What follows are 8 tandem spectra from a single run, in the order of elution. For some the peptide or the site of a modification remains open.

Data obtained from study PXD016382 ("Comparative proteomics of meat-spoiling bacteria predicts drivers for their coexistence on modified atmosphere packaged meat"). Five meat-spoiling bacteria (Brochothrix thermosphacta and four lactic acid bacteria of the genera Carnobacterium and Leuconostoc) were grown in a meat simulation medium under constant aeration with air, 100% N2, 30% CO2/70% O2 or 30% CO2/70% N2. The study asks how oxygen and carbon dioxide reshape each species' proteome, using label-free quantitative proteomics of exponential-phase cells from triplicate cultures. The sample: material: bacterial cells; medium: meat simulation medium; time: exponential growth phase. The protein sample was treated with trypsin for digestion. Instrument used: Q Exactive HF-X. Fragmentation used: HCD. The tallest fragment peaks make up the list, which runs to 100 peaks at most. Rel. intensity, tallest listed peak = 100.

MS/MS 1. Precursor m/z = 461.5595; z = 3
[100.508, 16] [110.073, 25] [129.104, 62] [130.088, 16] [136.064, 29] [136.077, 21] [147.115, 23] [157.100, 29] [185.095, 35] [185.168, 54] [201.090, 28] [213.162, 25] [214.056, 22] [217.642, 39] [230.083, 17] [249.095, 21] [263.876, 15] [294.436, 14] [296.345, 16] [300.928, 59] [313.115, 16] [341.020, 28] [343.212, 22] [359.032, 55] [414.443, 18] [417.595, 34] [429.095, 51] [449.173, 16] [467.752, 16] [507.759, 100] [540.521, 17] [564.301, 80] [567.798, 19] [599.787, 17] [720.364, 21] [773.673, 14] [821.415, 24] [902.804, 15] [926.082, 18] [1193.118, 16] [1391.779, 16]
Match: TM[Oxidation]AELTSDEKNK, 0.90
Theoretical neutral mass: 1381.6395 Da; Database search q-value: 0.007; Precursor neutral mass: 1381.657 Da; Residues the ladder does not order: T1-M2, A3-E4, S7-N11
Annotation:
y1: 147.115
y6: 720.364
y7: 821.415
y8++: 467.752
y10++: 567.798
b2: 249.095
b4: 449.173
y1-H2O: 129.104
y1-NH3: 130.088
b2-CH4SO: 185.095

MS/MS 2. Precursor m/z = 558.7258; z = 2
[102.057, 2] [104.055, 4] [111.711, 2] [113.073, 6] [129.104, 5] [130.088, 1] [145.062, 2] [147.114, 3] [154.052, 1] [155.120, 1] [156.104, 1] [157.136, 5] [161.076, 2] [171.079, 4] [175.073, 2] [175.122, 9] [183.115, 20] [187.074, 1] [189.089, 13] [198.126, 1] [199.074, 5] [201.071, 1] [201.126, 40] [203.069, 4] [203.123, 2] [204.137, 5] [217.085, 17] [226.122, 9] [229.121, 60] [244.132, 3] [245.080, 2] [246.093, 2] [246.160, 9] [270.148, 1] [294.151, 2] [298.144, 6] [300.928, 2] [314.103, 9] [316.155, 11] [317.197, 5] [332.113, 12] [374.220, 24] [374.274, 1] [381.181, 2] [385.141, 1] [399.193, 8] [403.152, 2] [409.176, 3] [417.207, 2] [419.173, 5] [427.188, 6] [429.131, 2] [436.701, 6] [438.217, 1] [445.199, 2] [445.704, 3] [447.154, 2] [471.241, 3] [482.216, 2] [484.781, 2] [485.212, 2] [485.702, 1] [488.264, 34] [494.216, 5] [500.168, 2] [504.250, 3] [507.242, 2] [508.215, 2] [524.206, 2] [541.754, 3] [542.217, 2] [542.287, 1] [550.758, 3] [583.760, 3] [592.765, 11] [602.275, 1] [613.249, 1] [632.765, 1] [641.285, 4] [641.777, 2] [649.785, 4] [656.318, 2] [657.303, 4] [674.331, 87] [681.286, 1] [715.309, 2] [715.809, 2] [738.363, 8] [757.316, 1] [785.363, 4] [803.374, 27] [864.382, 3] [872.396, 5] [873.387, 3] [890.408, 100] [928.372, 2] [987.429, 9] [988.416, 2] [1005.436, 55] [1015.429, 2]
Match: GMGNM[Oxidation]QGMM[Oxidation]K, 0.80; GMGNM[Oxidation]QGM[Oxidation]MK, 0.10
Precursor neutral mass: 1115.437 Da
Annotation, assuming the first:
y1: 147.114
y2: 294.151
y4: 482.216
y6: 757.316
y8: 928.372
b3: 246.093
y1-H2O: 129.104
y1-NH3: 130.088
y8-CH4SO: 864.382
a2: 161.076
Imm-M: 104.055

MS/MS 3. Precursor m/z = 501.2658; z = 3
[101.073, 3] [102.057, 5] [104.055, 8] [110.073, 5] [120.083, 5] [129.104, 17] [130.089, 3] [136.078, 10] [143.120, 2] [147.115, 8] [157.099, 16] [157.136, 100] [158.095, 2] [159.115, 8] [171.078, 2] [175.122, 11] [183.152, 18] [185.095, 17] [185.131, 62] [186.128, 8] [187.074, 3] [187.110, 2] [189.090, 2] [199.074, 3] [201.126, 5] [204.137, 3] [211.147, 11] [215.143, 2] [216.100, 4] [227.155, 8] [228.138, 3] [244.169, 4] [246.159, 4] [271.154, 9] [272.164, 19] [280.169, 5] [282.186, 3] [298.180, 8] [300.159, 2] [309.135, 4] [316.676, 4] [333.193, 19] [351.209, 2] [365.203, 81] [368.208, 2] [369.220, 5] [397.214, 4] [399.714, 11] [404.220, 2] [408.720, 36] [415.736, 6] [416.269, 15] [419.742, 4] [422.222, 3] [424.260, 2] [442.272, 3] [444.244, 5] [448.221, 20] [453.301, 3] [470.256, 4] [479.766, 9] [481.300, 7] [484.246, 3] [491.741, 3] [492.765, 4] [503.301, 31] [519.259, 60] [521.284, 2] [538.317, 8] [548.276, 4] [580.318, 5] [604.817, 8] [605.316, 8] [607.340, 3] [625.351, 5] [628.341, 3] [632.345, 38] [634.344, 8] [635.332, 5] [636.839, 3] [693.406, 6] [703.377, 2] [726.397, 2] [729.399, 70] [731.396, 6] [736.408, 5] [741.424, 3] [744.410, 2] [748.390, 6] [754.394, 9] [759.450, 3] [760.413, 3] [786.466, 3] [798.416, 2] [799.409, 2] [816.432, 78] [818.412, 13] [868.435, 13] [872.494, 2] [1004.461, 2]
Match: RNPIGSENMSGLAR, 0.90
Theoretical neutral mass: 1500.7467 Da; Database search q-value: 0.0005; Precursor neutral mass: 1500.776 Da; Residues the ladder does not order: R1-N2, G11-L12
Annotation:
y1: 175.122
y2: 246.159
y4: 416.269
y5: 503.301
y6: 634.344
y7: 748.390
b2: 271.154
b3: 368.208
b4: 481.300
b5: 538.317
b6: 625.351
b7: 754.394
b8: 868.435
y1-NH3: 158.095
y10-NH3: 1004.461
b6-H2O: 607.340
a4: 453.301
a7: 726.397
Imm-E: 102.057
Imm-M: 104.055

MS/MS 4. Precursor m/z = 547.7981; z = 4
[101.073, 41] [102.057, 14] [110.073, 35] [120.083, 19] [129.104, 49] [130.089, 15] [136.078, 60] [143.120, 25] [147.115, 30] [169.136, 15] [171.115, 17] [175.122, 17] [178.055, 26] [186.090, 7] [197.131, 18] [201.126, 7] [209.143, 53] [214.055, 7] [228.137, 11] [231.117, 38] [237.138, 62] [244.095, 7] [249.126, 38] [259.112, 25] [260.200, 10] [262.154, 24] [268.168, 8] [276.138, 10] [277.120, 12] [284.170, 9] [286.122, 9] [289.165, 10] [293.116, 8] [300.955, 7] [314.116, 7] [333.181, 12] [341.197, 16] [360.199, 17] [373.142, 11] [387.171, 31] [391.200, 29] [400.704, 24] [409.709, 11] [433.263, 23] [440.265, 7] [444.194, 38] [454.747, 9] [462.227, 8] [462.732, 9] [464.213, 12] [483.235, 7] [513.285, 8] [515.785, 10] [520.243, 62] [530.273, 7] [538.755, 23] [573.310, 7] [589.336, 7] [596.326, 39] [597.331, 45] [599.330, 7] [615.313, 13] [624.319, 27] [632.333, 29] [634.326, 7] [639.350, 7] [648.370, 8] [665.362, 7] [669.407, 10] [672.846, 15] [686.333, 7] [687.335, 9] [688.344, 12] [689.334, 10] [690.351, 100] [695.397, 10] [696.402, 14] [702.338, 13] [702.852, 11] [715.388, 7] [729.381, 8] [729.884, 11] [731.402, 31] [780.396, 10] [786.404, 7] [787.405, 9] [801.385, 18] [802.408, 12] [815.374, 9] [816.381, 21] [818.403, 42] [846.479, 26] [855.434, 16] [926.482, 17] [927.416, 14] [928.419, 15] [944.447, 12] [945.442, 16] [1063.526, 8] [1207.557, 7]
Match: KNTTTEVEKSEPIVNEELK, 0.90
Theoretical neutral mass: 2187.1271 Da; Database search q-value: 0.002; Precursor neutral mass: 2187.163 Da; Residues the ladder does not order: K1-E11, N15-E17
Annotation:
y1: 147.115
y2: 260.200
y5: 632.333
y6: 731.402
b11++: 624.319
b12++: 672.846
b13++: 729.381
y1-H2O: 129.104
y1-NH3: 130.089
b11-H2O++: 615.313
Imm-E: 102.057
b13++ iso1: 729.884
Looks chimeric with: HVPVYVQEDMVGHK (3+, m/z 546.62): b2 237.138, y3 341.197, b4 433.263, y4 440.265, b5 596.326, y6 686.333, b6 695.397

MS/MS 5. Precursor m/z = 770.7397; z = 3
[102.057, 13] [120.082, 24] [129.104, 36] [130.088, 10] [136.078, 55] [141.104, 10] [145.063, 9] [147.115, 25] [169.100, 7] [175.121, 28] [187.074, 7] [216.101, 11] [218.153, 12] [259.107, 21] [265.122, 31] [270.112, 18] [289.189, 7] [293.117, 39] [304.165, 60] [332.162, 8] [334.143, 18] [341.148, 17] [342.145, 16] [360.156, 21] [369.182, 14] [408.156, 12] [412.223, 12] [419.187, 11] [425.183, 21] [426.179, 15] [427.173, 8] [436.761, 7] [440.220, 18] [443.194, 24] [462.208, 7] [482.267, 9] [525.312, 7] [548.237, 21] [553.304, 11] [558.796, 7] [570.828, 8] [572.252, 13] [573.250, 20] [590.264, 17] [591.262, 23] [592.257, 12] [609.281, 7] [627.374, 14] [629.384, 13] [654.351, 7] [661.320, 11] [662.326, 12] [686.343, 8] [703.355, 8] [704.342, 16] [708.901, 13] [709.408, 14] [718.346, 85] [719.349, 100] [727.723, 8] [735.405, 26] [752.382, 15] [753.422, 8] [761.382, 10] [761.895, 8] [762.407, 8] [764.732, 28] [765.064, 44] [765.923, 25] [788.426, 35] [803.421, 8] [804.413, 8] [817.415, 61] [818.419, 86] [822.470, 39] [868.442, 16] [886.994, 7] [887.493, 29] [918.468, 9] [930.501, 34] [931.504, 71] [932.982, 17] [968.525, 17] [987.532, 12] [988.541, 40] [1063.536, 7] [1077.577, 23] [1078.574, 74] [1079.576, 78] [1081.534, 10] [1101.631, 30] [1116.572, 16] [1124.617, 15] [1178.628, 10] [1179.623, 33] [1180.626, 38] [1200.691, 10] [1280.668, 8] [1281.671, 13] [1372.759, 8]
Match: EGFIKDVEYIEDDKQNVIR, 0.99
Theoretical neutral mass: 2309.1539 Da; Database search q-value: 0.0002; Precursor neutral mass: 2309.197 Da; Residues the ladder does not order: I4-K5, D6-V7, D13-K14, Q15-I18
Annotation:
y1: 175.121
y5: 629.384
y7++: 436.761
y8: 987.532
y9: 1116.572
y9++: 558.796
y12++: 761.382
y14++: 868.442
y18+++: 727.723
b2: 187.074
b3: 334.143
b8: 918.468
b9: 1081.534
b11++: 662.326
y12-H2O++: 752.382
b9-H2O: 1063.536
a1: 102.057
precursor-H2O+++: 764.732
precursor-NH3+++: 765.064
Imm-F: 120.082
Imm-Y: 136.078
Looks chimeric with: APGDVLTVGEEVQVK (2+, m/z 770.93): y1 147.115, b2 169.100, b4 341.148, b5 440.220, b6 553.304, b7 654.351, b8 753.422, y7 788.426, y8 887.493, y9 988.541, y10 1101.631, y11 1200.691

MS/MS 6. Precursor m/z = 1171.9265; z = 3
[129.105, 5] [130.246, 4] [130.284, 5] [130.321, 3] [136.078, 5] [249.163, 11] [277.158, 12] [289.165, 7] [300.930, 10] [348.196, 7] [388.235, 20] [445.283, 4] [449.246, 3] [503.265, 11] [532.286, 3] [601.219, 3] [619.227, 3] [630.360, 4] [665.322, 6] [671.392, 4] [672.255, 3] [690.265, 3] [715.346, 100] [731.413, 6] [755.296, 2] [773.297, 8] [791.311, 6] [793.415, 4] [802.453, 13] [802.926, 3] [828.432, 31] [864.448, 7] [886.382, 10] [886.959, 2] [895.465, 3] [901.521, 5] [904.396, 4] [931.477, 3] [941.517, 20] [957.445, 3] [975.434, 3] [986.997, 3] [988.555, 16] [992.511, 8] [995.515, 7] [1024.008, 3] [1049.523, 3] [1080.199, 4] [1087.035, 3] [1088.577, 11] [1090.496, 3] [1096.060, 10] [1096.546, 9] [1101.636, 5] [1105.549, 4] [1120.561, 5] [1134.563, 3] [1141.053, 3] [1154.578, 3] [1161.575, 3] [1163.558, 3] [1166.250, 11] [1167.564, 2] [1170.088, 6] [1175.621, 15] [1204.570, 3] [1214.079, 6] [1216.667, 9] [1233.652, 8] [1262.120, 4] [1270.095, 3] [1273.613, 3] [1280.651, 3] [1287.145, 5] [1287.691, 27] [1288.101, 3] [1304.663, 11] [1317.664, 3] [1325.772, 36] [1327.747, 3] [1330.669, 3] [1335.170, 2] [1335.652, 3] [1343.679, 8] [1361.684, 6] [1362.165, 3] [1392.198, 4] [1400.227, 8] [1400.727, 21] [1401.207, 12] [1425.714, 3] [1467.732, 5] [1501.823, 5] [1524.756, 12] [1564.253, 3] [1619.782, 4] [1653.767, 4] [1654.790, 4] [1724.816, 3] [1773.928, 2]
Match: IYATTDKAQGALKNEANAEGYESFIIPDDVGGR, 0.99
Theoretical neutral mass: 3512.7060 Da; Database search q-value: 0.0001; Precursor neutral mass: 3512.758 Da; Residues the ladder does not order: I1-Y2, T5-D6, K13-E15, A16-N17, P27-D28, G31-R33
Annotation:
y3: 289.165
y4: 388.235
y5: 503.265
y7: 715.346
y8: 828.432
y9: 941.517
y10: 1088.577
y11: 1175.621
y12: 1304.663
y13: 1467.732
y14: 1524.756
y15: 1653.767
y16: 1724.816
y21++: 1141.053
b2: 277.158
b3: 348.196
b4: 449.246
b6: 665.322
b7: 793.415
b8: 864.448
b9: 992.511
b10: 1049.523
b11: 1120.561
b12: 1233.652
b15++: 802.926
b17++: 895.465
b19++: 995.515
b20++: 1024.008
b21++: 1105.549
b22++: 1170.088
b24++: 1287.145
b25++: 1343.679
b26++: 1400.227
b5-H2O: 532.286
b17-NH3++: 886.959
b19-NH3++: 986.997
b21-H2O++: 1096.546
b22-NH3++: 1161.575
b23-H2O++: 1204.570
b25-NH3++: 1335.170
a2: 249.163
precursor-NH3+++: 1166.250
Imm-Y: 136.078
b26++ iso1: 1400.727

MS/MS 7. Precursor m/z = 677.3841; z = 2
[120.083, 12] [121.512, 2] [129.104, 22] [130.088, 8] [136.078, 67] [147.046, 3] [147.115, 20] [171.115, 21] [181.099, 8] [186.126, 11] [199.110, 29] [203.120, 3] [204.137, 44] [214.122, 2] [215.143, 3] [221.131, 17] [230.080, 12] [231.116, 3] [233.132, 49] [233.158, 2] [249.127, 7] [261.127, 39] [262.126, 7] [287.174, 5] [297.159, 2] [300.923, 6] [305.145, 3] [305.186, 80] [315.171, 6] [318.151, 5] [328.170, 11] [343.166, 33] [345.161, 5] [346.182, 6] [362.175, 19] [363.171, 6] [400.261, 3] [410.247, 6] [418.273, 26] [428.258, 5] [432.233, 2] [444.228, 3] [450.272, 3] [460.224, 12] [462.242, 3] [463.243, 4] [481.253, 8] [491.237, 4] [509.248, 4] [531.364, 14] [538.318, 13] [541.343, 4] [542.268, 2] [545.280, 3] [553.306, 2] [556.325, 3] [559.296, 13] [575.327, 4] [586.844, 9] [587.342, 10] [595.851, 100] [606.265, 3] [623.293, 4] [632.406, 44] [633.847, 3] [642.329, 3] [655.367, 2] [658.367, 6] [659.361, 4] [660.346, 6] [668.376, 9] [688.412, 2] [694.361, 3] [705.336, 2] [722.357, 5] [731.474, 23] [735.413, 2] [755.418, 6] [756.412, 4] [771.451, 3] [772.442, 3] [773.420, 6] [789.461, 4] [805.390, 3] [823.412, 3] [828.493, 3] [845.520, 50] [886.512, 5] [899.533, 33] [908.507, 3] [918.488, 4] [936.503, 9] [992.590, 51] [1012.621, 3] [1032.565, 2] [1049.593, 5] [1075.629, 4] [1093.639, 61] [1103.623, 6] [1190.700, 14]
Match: YPTFNVTLITGK, 0.99
Theoretical neutral mass: 1352.7340 Da; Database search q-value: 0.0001; Precursor neutral mass: 1352.754 Da; Residues the ladder does not order: none
Annotation:
y1: 147.115
y2: 204.137
y3: 305.186
y4: 418.273
y6: 632.406
y7: 731.474
y8: 845.520
y9: 992.590
y10: 1093.639
y11: 1190.700
y11++: 595.851
b2: 261.127
b3: 362.175
b4: 509.248
b5: 623.293
b6: 722.357
b7: 823.412
b8: 936.503
y1-H2O: 129.104
y1-NH3: 130.088
y2-H2O: 186.126
y3-H2O: 287.174
y4-H2O: 400.261
y8-NH3: 828.493
y10-H2O: 1075.629
y10-H2O++: 538.318
y11-H2O++: 586.844
y11-NH3++: 587.342
b4-H2O: 491.237
b5-NH3: 606.265
b6-NH3: 705.336
b8-H2O: 918.488
a2: 233.132
a4: 481.253
a6: 694.361
precursor-H2O++: 668.376
internal-PT-CO: 171.115
internal-PT-H2O: 181.099
internal-PT: 199.110
internal-NV: 214.122
internal-TL: 215.143
internal-TF-CO: 221.131
internal-TF-H2O: 231.116
internal-TF: 249.127
internal-NVT-H2O: 297.159
internal-NVT: 315.171
internal-PTF-H2O: 328.170
internal-TFN-H2O: 345.161
internal-PTF: 346.182
internal-TFN: 363.171
internal-NVTL: 428.258
internal-PTFN: 460.224
internal-TFNV: 462.242
internal-PTFNV: 559.296
internal-PTFNVT: 660.346
Imm-F: 120.083
Imm-Y: 136.078

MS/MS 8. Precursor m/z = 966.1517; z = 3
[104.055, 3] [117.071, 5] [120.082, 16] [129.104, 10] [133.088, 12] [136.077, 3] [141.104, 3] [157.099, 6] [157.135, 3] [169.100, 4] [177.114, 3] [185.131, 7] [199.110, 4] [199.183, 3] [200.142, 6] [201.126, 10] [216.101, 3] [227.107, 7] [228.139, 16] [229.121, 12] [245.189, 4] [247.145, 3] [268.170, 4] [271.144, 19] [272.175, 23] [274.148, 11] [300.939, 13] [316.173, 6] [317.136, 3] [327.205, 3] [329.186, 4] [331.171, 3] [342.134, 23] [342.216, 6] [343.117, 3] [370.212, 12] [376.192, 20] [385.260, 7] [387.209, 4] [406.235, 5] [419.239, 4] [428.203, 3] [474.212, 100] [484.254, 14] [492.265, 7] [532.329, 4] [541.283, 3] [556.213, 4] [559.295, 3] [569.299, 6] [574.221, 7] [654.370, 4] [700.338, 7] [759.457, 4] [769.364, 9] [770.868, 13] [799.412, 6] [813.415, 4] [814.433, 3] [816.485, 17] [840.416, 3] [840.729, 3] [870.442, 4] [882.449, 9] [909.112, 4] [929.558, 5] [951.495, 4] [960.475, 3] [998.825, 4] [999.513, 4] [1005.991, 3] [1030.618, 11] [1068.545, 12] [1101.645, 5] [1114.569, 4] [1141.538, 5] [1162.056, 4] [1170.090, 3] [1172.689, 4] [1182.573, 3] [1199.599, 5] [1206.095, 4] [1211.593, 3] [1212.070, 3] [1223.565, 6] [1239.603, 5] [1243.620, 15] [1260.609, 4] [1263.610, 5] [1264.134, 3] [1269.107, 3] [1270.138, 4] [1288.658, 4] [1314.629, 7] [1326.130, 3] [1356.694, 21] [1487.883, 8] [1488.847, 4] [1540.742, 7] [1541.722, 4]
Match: DLFVPEHLYELPEDMTPAVMYSATK, 0.90
Theoretical neutral mass: 2895.3711 Da; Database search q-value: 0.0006; Precursor neutral mass: 2895.433 Da; Residues the ladder does not order: D1-L2, P5-L8, P12-E13, S22-K25
Annotation:
y4: 406.235
y5: 569.299
y6: 700.338
y7: 799.412
y8: 870.442
y9++: 484.254
y10: 1068.545
y11: 1199.599
y12: 1314.629
y14: 1540.742
y14++: 770.868
y21++: 1211.593
b2: 229.121
b3: 376.192
b8: 951.495
b9: 1114.569
b10: 1243.620
b11: 1356.694
y1-H2O: 129.104
y11-NH3: 1182.573
y23-NH3++: 1326.130
b14-H2O++: 840.416
a2: 201.126
precursor-NH3+++: 960.475
internal-PAV: 268.170
internal-PED: 342.134
internal-PEDMT: 574.221
internal-PEHLYE: 769.364
Imm-M: 104.055
Imm-F: 120.082
Imm-Y: 136.077